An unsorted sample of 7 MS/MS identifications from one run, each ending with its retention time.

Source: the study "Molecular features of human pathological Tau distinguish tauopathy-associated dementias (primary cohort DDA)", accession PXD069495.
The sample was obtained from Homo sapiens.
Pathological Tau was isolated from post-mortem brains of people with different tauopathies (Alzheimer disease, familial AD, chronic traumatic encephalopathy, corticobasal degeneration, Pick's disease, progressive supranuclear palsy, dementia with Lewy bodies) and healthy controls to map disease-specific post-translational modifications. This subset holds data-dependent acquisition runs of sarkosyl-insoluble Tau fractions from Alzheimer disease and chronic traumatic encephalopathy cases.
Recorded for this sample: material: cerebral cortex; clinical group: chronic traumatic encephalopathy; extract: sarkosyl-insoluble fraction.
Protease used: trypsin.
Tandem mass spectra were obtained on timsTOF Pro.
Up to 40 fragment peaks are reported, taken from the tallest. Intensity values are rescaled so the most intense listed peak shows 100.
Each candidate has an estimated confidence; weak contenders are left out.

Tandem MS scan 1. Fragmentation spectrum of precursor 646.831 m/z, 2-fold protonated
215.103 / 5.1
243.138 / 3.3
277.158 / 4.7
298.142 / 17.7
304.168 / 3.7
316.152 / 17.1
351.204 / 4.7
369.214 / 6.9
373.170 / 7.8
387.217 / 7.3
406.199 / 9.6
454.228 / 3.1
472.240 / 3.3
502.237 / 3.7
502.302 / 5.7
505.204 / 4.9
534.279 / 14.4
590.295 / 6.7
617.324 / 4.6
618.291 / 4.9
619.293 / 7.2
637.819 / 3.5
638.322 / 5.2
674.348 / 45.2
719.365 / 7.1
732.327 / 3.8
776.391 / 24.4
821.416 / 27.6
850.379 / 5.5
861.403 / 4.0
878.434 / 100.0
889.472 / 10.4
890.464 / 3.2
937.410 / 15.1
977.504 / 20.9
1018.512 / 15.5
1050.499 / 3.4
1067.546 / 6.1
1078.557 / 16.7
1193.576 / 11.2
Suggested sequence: VDTVGFGDQINK (confident)
Fragment assignments:
* 215.103 = b2
* 298.142 = b3-H2O
* 304.168 = int VGF
* 316.152 = b3
* 373.170 = int DTVG
* 454.228 = b5-H2O
* 472.240 = b5
* 502.302 = y4
* 617.324 = y5
* 637.819 = prec-H2O 2+
* 638.322 = prec-NH3 2+
* 674.348 = y6
* 821.416 = y7
* 861.403 = y8-NH3
* 878.434 = y8
* 977.504 = y9
* 1078.557 = y10
* 1193.576 = y11
Retention time: 42.2 min

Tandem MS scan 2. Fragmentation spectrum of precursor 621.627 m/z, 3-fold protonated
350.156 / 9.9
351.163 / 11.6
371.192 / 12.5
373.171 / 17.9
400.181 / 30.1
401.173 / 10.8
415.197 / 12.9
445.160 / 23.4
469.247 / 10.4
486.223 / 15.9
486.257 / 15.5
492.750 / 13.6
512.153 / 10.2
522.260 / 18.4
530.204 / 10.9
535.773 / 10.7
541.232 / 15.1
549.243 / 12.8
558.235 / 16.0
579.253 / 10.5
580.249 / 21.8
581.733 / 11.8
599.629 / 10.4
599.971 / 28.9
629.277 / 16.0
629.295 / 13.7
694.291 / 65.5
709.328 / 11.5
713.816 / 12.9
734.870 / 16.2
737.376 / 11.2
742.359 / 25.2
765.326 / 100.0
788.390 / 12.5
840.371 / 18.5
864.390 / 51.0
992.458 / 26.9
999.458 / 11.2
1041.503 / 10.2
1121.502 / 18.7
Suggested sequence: LADDVDLEQVANETHGH (confident)
Fragment assignments:
* 350.156 = y3
* 371.192 = int LEQ
* 580.249 = y5
* 629.277 = b6
* 694.291 = y6
* 742.359 = b7
* 765.326 = y7
* 864.390 = y8
* 992.458 = y9
* 999.458 = b9
* 1121.502 = y10
Retention time: 52.4 min

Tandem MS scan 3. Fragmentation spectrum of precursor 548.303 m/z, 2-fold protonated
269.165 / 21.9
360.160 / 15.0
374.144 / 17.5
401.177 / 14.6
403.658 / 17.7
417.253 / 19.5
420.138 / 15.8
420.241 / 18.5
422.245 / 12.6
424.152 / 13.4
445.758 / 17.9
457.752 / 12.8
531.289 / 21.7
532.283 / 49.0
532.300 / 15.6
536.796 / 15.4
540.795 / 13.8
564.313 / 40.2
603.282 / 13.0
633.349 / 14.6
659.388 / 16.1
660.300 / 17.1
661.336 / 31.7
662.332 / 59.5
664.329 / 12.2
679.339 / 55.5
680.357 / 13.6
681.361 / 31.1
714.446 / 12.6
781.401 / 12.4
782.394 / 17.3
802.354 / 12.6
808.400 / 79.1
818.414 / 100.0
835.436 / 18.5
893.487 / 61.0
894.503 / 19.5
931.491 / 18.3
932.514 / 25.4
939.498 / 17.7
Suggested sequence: FIRDEFLR (confident)
Fragment assignments:
* 401.177 = int RDE
* 417.253 = b3
* 532.283 = b4
* 564.313 = y4
* 661.336 = b5
* 679.339 = y5
* 808.400 = b6
* 818.414 = y6-NH3
* 835.436 = y6
* 931.491 = y7-NH3
Retention time: 42.2 min

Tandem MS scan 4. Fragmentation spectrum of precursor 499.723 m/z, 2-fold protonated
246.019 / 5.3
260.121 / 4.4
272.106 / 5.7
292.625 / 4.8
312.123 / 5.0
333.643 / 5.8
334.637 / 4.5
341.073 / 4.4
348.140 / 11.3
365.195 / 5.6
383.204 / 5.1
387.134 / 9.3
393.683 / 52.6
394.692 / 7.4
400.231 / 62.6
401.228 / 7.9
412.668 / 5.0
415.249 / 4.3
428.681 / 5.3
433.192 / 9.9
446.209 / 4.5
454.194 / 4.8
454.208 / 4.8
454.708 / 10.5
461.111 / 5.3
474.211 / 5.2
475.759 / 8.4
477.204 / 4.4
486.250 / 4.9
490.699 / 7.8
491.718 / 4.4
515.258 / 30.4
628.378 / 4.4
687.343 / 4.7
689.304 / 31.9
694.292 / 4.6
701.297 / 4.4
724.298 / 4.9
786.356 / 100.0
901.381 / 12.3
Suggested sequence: PDPC[Propionamide]DPQR (confident)
Fragment assignments:
* 272.106 = int PC[Propionamide]
* 383.204 = y3-NH3
* 387.134 = int DPC[Propionamide]
* 393.683 = y6 2+
* 400.231 = y3
* 515.258 = y4
* 689.304 = y5
* 786.356 = y6
* 901.381 = y7
Retention time: 31.6 min

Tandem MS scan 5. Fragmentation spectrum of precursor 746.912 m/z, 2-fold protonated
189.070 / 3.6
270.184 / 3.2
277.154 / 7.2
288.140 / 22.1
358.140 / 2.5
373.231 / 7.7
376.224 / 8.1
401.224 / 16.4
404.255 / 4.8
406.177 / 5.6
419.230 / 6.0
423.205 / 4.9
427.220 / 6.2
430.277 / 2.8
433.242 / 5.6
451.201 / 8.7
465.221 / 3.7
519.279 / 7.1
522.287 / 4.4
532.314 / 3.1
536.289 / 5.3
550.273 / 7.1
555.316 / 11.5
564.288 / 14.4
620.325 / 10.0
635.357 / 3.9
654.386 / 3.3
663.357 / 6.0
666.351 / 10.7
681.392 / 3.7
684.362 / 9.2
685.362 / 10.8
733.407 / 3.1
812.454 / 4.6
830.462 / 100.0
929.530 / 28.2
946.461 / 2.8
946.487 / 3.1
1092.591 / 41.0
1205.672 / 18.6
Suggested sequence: MGVIYVPLTDKEK (confident)
Fragment assignments:
* 189.070 = b2
* 270.184 = int GVI
* 277.154 = int IY
* 288.140 = b3
* 373.231 = a4
* 376.224 = int VIY
* 401.224 = b4
* 404.255 = y3
* 427.220 = int PLTD
* 519.279 = y4
* 536.289 = a5
* 555.316 = int PLTDK
* 564.288 = b5
* 620.325 = y5
* 635.357 = a6
* 663.357 = b6
* 681.392 = y12 2+
* 684.362 = int PLTDKE
* 733.407 = y6
* 812.454 = y7-H2O
* 830.462 = y7
* 929.530 = y8
* 1092.591 = y9
* 1205.672 = y10
Retention time: 54.8 min

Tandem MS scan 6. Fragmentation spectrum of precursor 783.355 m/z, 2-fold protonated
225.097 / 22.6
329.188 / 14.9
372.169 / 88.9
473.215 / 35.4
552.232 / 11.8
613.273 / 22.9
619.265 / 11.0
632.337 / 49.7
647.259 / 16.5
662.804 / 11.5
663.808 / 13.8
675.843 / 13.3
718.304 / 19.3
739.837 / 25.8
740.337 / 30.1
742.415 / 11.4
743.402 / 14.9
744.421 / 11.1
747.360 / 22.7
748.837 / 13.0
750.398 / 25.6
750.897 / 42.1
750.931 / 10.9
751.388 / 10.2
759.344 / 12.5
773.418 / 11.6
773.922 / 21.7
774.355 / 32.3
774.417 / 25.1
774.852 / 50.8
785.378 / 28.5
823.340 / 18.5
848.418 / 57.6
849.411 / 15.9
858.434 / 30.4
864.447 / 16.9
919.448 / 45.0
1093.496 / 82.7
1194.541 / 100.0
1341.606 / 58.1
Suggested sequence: SHFTC[Propionamide]ATDTENIR (confident)
Fragment assignments:
* 225.097 = b2
* 372.169 = b3
* 473.215 = b4
* 619.265 = a5
* 632.337 = y5
* 647.259 = b5
* 662.804 = y11-NH3 2+
* 718.304 = b6
* 739.837 = y12 2+
* 740.337 = y12 2+ iso1
* 747.360 = y6
* 774.355 = prec-H2O 2+
* 774.852 = prec-NH3 2+
* 848.418 = y7
* 919.448 = y8
* 1093.496 = y9
* 1194.541 = y10
* 1341.606 = y11
Retention time: 25.0 min

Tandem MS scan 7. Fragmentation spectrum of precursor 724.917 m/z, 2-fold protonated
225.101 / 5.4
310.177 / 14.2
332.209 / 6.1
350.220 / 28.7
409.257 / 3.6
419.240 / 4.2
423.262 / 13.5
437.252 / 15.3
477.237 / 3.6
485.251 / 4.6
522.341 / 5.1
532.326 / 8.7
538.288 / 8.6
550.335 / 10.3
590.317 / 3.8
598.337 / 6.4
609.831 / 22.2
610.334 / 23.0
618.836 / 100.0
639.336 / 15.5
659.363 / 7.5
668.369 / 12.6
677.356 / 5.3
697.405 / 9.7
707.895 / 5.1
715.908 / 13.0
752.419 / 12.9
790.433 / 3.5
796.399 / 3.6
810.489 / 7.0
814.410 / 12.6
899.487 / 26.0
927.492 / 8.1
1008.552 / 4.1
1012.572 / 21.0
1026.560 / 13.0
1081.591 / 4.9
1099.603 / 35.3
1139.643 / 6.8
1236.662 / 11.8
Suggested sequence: LVHSLFLTDLYK (confident)
Fragment assignments:
* 225.101 = int HS
* 310.177 = y2
* 332.209 = b3-H2O
* 350.220 = b3
* 409.257 = a4
* 419.240 = b4-H2O
* 423.262 = y3
* 437.252 = b4
* 477.237 = int FLTD
* 485.251 = int HSLF
* 522.341 = a5
* 532.326 = b5-H2O
* 538.288 = y4
* 550.335 = b5
* 609.831 = y10-H2O 2+
* 610.334 = y10-H2O 2+ iso1
* 618.836 = y10 2+
* 639.336 = y5
* 659.363 = y11-H2O 2+
* 668.369 = y11 2+
* 697.405 = b6
* 715.908 = prec-H2O 2+
* 752.419 = y6
* 810.489 = b7
* 899.487 = y7
* 1008.552 = b9-H2O
* 1012.572 = y8
* 1026.560 = b9
* 1081.591 = y9-H2O
* 1099.603 = y9
* 1139.643 = b10
* 1236.662 = y10
Retention time: 77.0 min